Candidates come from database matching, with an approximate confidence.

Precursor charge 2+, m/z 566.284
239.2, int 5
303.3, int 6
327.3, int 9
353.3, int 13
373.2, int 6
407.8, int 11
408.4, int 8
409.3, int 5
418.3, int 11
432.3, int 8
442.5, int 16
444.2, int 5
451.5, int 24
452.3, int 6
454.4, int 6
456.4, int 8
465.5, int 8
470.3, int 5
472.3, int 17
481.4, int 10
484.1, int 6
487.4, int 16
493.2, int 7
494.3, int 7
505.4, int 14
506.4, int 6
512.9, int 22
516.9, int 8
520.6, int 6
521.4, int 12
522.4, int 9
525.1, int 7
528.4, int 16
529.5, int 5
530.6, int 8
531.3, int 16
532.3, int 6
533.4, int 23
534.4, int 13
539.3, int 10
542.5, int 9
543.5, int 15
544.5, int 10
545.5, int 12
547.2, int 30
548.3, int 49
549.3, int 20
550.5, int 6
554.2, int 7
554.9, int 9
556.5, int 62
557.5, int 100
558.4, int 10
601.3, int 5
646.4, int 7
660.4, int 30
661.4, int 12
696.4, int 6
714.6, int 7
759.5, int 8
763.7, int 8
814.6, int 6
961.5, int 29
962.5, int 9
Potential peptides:
1) VASDVEIDGAR, very strong
Calculated monoisotopic mass: 1130.5568 Da
Share of listed intensity explained: 34%
Bond coverage: 7 of 10
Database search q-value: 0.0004
Protein match: Intermembrane lipid transfer protein VPS13B (Vps13b, Q80TY5)
Organism: Mus musculus
Order taken from the database: S3-D4, G9-R11
Labelled peaks:
303.3: y3
418.3: y4
531.3: y5
660.4: y6
759.5: y7
961.5: y9
481.4: y9++
516.9: y10++
373.2: b4
472.3: b5
601.3: b6
714.6: b7
454.4: b5-H2O
696.4: b7-H2O
557.5: precursor-H2O++
532.3: y5 M+1
661.4: y6 M+1
962.5: y9 M+1

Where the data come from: This one is from Mus musculus. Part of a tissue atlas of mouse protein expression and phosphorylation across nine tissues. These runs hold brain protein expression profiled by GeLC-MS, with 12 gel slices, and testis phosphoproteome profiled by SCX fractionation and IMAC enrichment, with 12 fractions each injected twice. Tissue protein extracts separated by SDS-PAGE (65 µg), gel slices digested in-gel with trypsin; phosphopeptides enriched by SCX fractionation and IMAC; LC-MS/MS on LTQ-Velos-Orbitrap. Sample details: run type: fraction series; material: brain; extract: whole proteome, in-gel tryptic digest; fraction: 1. Proteolytic enzyme: trypsin. Fragment ions were generated by CID. Fragment masses are of low resolution, good to about 0.5 m/z.